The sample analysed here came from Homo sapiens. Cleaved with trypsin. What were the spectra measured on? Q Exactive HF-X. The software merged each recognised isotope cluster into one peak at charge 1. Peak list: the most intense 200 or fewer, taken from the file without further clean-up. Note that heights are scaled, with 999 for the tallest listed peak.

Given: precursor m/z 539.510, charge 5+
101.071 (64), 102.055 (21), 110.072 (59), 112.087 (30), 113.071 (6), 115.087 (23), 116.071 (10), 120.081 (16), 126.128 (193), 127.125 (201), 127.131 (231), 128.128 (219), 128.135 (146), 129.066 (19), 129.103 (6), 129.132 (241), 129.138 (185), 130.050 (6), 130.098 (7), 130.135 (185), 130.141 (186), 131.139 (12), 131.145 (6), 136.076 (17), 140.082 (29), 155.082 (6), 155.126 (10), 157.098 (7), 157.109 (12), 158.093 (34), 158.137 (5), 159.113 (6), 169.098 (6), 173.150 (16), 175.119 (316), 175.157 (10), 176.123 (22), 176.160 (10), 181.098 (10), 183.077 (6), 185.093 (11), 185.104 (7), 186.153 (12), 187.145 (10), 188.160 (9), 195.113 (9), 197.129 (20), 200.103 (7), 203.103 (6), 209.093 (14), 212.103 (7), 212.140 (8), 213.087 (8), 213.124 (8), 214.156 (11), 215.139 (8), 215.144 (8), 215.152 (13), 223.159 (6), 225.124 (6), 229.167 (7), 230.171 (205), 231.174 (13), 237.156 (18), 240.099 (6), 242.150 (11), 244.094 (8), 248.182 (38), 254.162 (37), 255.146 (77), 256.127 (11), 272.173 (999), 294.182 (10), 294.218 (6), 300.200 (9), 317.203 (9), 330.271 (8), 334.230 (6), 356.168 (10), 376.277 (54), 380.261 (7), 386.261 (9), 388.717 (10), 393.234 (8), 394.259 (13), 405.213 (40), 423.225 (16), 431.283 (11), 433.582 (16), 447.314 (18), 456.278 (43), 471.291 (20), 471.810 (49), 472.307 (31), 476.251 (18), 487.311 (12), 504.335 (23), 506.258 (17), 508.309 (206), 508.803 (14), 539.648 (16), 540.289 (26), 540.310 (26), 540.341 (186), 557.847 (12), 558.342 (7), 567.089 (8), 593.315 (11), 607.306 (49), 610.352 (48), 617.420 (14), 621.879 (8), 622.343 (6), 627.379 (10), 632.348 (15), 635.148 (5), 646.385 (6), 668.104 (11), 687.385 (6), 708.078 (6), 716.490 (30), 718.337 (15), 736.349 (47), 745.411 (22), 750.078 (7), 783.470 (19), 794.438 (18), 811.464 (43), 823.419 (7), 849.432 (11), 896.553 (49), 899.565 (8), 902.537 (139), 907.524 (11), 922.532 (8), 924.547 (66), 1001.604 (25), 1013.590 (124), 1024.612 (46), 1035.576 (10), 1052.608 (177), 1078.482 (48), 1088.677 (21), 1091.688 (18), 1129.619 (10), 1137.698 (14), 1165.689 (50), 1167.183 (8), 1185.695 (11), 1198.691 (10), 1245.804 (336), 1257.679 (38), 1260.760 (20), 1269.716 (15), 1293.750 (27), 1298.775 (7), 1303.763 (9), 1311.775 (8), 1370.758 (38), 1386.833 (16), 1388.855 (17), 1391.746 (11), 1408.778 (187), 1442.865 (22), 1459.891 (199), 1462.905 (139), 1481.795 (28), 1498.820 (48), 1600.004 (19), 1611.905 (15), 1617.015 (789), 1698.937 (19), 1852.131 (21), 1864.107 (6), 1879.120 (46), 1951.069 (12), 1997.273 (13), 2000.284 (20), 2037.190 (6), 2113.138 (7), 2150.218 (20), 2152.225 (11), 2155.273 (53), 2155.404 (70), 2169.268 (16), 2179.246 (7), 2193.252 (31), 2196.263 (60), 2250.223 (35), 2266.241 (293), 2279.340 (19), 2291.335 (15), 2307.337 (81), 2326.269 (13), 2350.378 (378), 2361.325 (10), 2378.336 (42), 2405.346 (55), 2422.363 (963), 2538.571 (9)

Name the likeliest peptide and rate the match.
(+229.16)-SRPGPSLQIQDLK(+229.16)GTNRDPR
Conf.: near certain, 99%

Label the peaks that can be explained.
272.173: y2
2422.363: b18
175.119: y1
129.132: reporter ion
127.131: reporter ion
128.128: reporter ion
230.171: tag ion
127.125: reporter ion
126.128: reporter ion
1408.778: b11
130.141: reporter ion
129.138: reporter ion
130.135: reporter ion
1052.608: b8
128.135: reporter ion
2307.337: b17
255.146: y2-NH3
924.547: b7
101.071: Q immonium
2405.346: b18-NH3
1165.689: b9
896.553: a7
610.352: b4-NH3
1879.120: b13
1024.612: a8
456.278: b2-NH3
811.464: b6
254.162: y2-H2O
158.093: y1-NH3
112.087: R-NH3 immonium
1293.750: b10
176.123: y1 iso1
783.470: a6
2279.340: a17
794.438: b6-NH3
237.156: b2++
1137.698: a9
231.174: tag ion iso1
131.139: reporter ion
157.109: y1-H2O
907.524: b7-NH3
214.156: internal LQ-CO
185.093: internal PS
242.150: internal LQ
1391.746: b11-NH3
1035.576: b8-NH3
627.379: b4
317.203: b1
244.094: internal QD
213.087: internal DP
157.098: internal PS-CO
2037.190: b15
155.082: internal PG
131.145: reporter ion

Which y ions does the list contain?
y1 and y2.